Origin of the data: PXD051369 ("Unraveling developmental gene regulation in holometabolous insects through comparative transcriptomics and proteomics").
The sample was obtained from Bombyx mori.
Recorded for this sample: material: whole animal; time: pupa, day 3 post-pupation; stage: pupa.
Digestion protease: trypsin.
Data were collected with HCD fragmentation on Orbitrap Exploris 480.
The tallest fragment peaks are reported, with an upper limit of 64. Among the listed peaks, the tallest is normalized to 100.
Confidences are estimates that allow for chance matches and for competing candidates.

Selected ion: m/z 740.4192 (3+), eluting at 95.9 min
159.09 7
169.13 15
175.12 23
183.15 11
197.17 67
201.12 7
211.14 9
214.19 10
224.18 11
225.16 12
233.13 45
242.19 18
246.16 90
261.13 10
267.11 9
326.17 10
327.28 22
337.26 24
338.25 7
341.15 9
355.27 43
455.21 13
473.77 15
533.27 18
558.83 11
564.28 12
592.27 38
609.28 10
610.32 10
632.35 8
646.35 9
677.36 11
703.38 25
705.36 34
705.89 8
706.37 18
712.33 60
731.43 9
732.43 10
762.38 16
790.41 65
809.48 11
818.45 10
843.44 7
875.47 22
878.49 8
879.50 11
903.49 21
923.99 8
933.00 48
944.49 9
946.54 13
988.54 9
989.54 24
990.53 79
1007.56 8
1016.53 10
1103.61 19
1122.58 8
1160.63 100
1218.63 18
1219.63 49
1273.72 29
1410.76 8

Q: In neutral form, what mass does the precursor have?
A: The neutral mass is 2218.236 Da, from (m/z − 1.00728) × 3.

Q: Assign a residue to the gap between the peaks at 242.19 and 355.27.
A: The observed gap, 113.08, agrees with the residue mass of leucine or isoleucine (L/I), 113.08.

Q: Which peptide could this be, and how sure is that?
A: KIIPIDEHIGISISGLTADAR - 99%

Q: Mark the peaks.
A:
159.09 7 unknown
169.13 15 b3-18(2+)
175.12 23 y1
183.15 11 internal IP-28
197.17 67 unknown
201.12 7 internal IS
211.14 9 internal IP
214.19 10 a2
224.18 11 b2-18
225.16 12 b2-17
233.13 45 unknown
242.19 18 b2
246.16 90 y2
261.13 10 unknown
267.11 9 internal EH
326.17 10 internal PID
327.28 22 a3
337.26 24 b3-18
338.25 7 unknown
341.15 9 unknown
355.27 43 b3
455.21 13 internal PIDE
473.77 15 b8(2+)
533.27 18 y5
558.83 11 b10(2+)
564.28 12 unknown
592.27 38 internal PIDEH
609.28 10 unknown
610.32 10 unknown
632.35 8 unknown
646.35 9 y6
677.36 11 unknown
703.38 25 y7
705.36 34 internal PIDEHI
705.89 8 y14(2+)
706.37 18 unknown
712.33 60 unknown
731.43 9 unknown
732.43 10 unknown
762.38 16 unknown
790.41 65 y8
809.48 11 b7
818.45 10 unknown
843.44 7 unknown
875.47 22 y17-18(2+)
878.49 8 unknown
879.50 11 unknown
903.49 21 y9
923.99 8 y18-18(2+)
933.00 48 y18(2+)
944.49 9 unknown
946.54 13 b8
988.54 9 unknown
989.54 24 y19(2+)
990.53 79 y10
1007.56 8 unknown
1016.53 10 unknown
1103.61 19 y11
1122.58 8 unknown
1160.63 100 y12
1218.63 18 unknown
1219.63 49 unknown
1273.72 29 y13
1410.76 8 y14

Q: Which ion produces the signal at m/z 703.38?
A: The peak at m/z 703.38 is assigned to y7, which represents the last 7 residues (GLTADAR), charge 1+.